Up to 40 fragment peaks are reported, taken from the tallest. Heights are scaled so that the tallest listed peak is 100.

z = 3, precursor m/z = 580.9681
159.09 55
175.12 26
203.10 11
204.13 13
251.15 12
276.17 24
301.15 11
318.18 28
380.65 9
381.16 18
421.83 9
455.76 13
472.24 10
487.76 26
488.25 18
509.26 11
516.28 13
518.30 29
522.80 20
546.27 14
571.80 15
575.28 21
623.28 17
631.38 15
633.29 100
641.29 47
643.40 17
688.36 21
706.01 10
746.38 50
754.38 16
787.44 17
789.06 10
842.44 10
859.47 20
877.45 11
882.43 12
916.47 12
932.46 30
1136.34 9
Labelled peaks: {"y2+": 204.13, "b2+": 251.15, "y3-NH3+": 301.15, "y3+": 318.18, "y5+": 518.30, "b6-H2O+": 623.28, "y6+": 631.38, "b6+": 641.29, "b7+": 754.38, "y8-NH3+": 842.44, "y8+": 859.47, "b8+": 882.43}
Sequence: IHSSSEIQNNISLNGK 0.99
Mods: none
Monoisotopic mass: 1739.8802 Da
Matched intensity: 28%
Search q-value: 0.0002
Protein: Protein TANC2 (Tanc2, A2A690)

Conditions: Species of origin: Mus musculus. The peptides come from proteins digested with trypsin. Data were collected with HCD fragmentation on Orbitrap Exploris 480.